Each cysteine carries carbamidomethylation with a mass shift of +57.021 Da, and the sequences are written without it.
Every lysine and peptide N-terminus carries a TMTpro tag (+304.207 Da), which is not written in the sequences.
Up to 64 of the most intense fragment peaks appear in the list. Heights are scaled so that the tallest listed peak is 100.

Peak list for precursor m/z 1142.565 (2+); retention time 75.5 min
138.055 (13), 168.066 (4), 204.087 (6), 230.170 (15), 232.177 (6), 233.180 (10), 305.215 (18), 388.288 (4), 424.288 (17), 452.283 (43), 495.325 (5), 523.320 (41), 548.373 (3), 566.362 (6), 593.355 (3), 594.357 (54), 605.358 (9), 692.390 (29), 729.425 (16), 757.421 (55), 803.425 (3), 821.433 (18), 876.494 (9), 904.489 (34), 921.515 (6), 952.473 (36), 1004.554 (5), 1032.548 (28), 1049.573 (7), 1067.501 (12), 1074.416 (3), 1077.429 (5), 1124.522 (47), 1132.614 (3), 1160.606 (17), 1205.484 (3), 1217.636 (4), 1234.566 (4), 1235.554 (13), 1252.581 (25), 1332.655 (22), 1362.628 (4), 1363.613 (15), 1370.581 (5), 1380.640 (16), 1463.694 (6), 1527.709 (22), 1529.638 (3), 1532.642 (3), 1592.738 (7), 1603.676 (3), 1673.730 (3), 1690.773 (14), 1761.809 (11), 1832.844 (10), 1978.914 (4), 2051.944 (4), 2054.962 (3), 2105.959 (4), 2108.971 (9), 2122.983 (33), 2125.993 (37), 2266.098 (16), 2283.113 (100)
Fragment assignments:
605.358: y3+ +N[-17.0265]GK
692.390: y4+ +S
821.433: y5+ +E
952.473: y6+ +M
1067.501: y7+ +D
1124.522: y8+ +G
1252.581: y9+ +Q
1380.640: y10+ +Q
1527.709: y11+ +F
1690.773: y12+ +Y
1761.809: y13+ +A
1832.844: y14+ +A
452.283: b1+ +F
523.320: b2+ +A
594.357: b3+ +A
757.421: b4+ +Y
904.489: b5+ +F
1032.548: b6+ +Q
1160.606: b7+ +Q
1217.636: b8+ +G
1332.655: b9+ +D
1463.694: b10+ +M
1592.738: b11+ +E
803.425: y5-H2O+
1234.566: y9-H2O+
1235.554: y9-NH3+
1362.628: y10-H2O+
1363.613: y10-NH3+
1673.730: y12-NH3+
424.288: a1+
495.325: a2+
566.362: a3+
729.425: a4+
876.494: a5+
1004.554: a6+
1132.614: a7+
305.215: intact tag
Candidate: FAAYFQQGDMESN[-17.0265]GK
Confidence in the match: 0.75
Could also be: none of these [0.25]

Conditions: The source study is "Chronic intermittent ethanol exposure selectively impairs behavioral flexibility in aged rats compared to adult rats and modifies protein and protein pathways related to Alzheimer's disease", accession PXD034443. The material is from Rattus norvegicus. The sample: material: hippocampus; time: aged (70 weeks old at start); tmt mix: ethanol gavage and water gavage rats; fraction: 9. Enzymatic digestion was performed using trypsin. Which instrument? Q Exactive HF.